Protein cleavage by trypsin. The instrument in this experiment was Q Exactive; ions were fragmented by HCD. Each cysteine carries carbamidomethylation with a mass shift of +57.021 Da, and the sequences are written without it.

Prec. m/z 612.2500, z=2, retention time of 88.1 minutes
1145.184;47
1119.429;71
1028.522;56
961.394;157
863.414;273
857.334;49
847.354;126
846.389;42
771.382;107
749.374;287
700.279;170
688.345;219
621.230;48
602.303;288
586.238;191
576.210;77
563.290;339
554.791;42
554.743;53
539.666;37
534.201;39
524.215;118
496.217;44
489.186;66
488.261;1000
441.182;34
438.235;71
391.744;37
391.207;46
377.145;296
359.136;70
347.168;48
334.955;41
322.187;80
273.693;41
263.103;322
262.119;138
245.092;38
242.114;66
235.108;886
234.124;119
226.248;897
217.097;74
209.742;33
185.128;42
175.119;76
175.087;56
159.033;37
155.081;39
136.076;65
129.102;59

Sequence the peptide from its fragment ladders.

The neutral mass of the precursor (m/z 612.2500, 2+) is 1222.485 Da.

Reading from the C-terminal end, the y series starts at water plus a proton (19.018):
y1 175.119: +156.101 = R
y2 322.187: +147.068 = F
y3 489.186: +166.999 = S(+79.97)
y4 586.238: +97.052 = P
y5 700.279: +114.041 = N
y6 847.354: +147.075 = F
y7 961.394: +114.040 = N
From the last y ion to the intact peptide (MH+): 262.10 = a gap that may be D + F, or M + M (this step gives no order)

Here is the b series, read from the N-terminus and starting from a proton (1.007):
b2 263.103: +262.096 = a gap that may be D + F, or M + M (this step gives no order)
b3 377.145: +114.042 = N
b4 524.215: +147.070 = F

Combined: [gap 262.096]NFNPS[Phospho]FR. These steps give only the mass of each gap.

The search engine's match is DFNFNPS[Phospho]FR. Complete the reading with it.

DF accounts for the 262.096 gap (calc. 262.095).
Total: 1222.481 Da calculated, 1222.485 Da from the precursor.

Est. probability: 0.99
Peak assignments: [(175.119, "y1"), (322.187, "y2"), (489.186, "y3"), (586.238, "y4"), (700.279, "y5"), (847.354, "y6"), (961.394, "y7"), (263.103, "b2"), (377.145, "b3"), (524.215, "b4"), (391.207, "y3-98"), (488.261, "y4-98"), (602.303, "y5-98"), (749.374, "y6-98"), (863.414, "y7-98"), (245.092, "b2-18"), (359.136, "b3-18"), (621.230, "b5-17"), (235.108, "a2"), (496.217, "a4"), (234.124, "int FN-28"), (262.119, "int FN")]